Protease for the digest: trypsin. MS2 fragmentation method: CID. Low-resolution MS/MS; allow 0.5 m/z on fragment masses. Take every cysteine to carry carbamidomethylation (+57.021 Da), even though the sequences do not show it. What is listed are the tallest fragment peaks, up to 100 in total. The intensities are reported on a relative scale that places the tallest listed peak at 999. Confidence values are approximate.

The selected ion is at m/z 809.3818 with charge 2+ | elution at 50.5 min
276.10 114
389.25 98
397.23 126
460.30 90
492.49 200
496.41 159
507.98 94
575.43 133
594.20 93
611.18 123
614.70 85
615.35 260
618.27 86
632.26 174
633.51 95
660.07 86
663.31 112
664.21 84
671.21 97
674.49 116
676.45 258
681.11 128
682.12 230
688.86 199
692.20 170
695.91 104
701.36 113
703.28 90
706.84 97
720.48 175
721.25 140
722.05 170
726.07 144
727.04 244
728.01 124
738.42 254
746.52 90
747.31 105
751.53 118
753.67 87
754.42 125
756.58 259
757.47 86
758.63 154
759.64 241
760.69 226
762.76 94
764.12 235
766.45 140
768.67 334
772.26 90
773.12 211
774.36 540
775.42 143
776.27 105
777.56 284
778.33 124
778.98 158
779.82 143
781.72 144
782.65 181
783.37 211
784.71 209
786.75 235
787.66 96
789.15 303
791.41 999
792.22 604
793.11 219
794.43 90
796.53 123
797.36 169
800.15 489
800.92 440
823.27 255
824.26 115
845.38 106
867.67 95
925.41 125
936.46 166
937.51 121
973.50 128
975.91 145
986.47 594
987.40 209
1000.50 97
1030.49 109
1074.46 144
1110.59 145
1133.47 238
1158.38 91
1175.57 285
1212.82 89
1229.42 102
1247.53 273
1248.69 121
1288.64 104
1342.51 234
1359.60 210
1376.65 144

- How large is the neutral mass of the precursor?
  The expression (m/z − 1.00728) × 2 evaluates to 1616.749 Da.

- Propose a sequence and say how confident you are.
  AAVENFYM[Oxidation]TDAITR
Assignment confidence: 99%

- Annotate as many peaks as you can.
  y2 at 276.10 | y3 at 389.25 | y4 at 460.30 | y6 at 676.45 | y7 at 823.27 | y8 at 986.47 | y9 at 1133.47 | y10 at 1247.53 | y11 at 1376.65 | y11(2+) at 688.86 | y12(2+) at 738.42 | y13(2+) at 774.36 | b6 at 632.26 | b10 at 1158.38 | b11 at 1229.42 | b12 at 1342.51 | precursor-H2O(2+) at 800.15 | y7 13C at 824.26 | y8 13C at 987.40 | y10 13C at 1248.69